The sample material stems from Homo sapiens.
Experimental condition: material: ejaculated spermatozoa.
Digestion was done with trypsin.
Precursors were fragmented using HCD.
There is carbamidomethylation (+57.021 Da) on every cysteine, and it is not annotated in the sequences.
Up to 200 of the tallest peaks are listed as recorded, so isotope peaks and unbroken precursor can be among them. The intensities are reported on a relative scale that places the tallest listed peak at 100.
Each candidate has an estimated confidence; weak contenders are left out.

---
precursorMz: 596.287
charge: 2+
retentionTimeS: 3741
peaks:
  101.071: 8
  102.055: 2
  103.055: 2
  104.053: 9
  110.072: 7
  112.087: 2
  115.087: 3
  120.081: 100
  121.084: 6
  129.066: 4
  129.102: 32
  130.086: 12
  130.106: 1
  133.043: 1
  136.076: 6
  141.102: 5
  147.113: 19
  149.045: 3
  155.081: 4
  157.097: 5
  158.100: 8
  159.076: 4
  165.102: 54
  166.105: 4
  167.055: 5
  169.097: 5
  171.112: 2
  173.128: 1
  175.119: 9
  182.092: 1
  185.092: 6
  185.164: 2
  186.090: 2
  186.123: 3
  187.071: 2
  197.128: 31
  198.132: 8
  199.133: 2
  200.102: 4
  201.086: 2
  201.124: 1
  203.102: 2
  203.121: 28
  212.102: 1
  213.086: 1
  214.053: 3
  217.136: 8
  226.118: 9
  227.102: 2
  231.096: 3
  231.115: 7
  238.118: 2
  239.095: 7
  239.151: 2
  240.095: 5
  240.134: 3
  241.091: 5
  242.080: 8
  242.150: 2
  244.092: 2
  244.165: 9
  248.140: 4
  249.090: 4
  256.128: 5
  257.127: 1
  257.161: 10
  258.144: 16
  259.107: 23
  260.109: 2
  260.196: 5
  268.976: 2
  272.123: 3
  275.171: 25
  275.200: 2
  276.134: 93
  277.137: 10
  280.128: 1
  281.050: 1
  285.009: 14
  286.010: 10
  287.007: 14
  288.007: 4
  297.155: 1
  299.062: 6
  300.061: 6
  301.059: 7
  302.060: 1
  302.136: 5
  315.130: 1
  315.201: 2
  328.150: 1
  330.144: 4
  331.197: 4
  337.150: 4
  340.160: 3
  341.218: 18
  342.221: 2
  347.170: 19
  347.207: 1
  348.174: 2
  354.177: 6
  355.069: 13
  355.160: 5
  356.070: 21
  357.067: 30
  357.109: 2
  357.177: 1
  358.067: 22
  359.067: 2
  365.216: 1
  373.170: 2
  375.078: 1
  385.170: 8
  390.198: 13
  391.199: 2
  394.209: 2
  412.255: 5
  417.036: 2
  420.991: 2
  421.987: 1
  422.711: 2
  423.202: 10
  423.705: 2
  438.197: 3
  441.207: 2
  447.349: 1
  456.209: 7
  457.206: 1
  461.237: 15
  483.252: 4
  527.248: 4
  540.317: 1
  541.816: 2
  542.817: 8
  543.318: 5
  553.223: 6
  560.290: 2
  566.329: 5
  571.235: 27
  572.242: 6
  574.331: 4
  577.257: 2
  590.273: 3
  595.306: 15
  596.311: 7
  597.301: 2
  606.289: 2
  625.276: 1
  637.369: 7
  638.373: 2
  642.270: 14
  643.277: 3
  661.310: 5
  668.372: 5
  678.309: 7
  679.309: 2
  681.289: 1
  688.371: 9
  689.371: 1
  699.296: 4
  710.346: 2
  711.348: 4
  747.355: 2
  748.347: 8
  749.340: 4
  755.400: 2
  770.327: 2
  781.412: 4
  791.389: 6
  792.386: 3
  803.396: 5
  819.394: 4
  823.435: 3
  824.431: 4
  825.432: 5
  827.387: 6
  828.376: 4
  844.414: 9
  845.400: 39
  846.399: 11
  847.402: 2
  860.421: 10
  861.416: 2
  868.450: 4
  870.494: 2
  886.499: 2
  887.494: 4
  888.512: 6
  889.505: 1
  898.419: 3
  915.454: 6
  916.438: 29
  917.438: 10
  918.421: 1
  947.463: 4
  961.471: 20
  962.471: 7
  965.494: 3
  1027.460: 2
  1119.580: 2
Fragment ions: y1 +K = 147.113, y2 +Q = 275.171, y3 +N(+0.98) = 390.198, y4 +A = 461.237, y5 +E = 590.273, y6 +A = 661.310, y7 +S = 748.347, y8 +P = 845.400, y8++ = 423.202, y9 +A = 916.438, b2 +FQ = 276.134, b3 +A = 347.170, y1-H2O = 129.102, y1-NH3 = 130.086, y2-H2O = 257.161, y2-NH3 = 258.144, y3-NH3 = 373.170, y8-H2O = 827.387, y8-NH3 = 828.376, y9-H2O = 898.419, b2-NH3 = 259.107, b3-NH3 = 330.144, a2 = 248.140, int. APS-H2O = 238.118, int. APS = 256.128, int. AEA = 272.123, int. QAP = 297.155, int. AN(+0.98)Q = 315.130, int. PSAE = 385.170, int. PSAEA = 456.209, int. PSAEAN(+0.98) = 571.235, Imm-Q = 101.071, Imm-E = 102.055, Imm-F = 120.081, Imm-F iso1 = 121.084, y1-H2O iso1 = 130.106, b2-NH3 iso1 = 260.109, b2 iso1 = 277.137, b3 iso1 = 348.174, y3 iso1 = 391.199, y8++ iso1 = 423.705, int. PSAEAN(+0.98) iso1 = 572.242, y8 iso1 = 846.399, y8 iso2 = 847.402, y9 iso1 = 917.438
Possible peptides: {"FQAPSAEAN(+0.98)QK": "99%"}
PTMs: deamidation on N9
Formula: C51H78N14O19
Theoretical neutral mass: 1190.5568 Da
Explained intensity: 43%
Taxon: Homo sapiens
Precursor neutral mass: 1190.559 Da
Residues the ladder does not order: F1-Q2